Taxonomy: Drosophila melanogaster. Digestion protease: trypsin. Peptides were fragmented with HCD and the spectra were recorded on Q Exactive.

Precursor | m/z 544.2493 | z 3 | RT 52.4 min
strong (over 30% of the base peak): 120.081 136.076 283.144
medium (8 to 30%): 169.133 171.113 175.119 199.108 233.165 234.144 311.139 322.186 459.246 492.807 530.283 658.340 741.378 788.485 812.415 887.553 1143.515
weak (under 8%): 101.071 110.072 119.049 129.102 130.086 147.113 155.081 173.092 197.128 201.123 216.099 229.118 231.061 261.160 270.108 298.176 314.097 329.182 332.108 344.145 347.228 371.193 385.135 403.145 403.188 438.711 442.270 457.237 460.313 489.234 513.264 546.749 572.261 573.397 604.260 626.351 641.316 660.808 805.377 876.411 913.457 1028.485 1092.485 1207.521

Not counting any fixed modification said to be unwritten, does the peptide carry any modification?
Yes, the following: oxidation on M8.

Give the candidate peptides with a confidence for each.
YFIDDTAM[+15.9949]QAHFR, probability 99%

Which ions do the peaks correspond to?
136.076 is imm(Y) | 283.144 is a2 | 120.081 is imm(F) | 741.378 is y6-CH4SO | 530.283 is y4 | 459.246 is y3 | 658.340 is y5 | 233.165 is int. FI-CO | 311.139 is b2 | 322.186 is y2 | 812.415 is y7-CH4SO | 175.119 is y1 | 1143.515 is y10-CH4SO | 805.377 is y6 | 876.411 is y7 | 314.097 is int. DDT-H2O | 604.260 is y10(2+) | 489.234 is y8(2+) | 1028.485 is y9-CH4SO | 1207.521 is y10 | 229.118 is int. ID | 572.261 is y10-CH4SO(2+) | 231.061 is int. DD | 201.123 is int. ID-CO | 913.457 is y8-CH4SO | 546.749 is y9(2+) | 344.145 is int. IDD | 403.145 is int. DDTA | 641.316 is y5-NH3 | 332.108 is int. DDT | 438.711 is y7(2+) | 457.237 is y8-CH4SO(2+) | 261.160 is int. FI | 660.808 is y11(2+) | 110.072 is imm(H) | 403.188 is y6(2+) | 1092.485 is y9 | 155.081 is int. TA-H2O | 371.193 is y6-CH4SO(2+) | 173.092 is int. TA | 101.071 is imm(Q)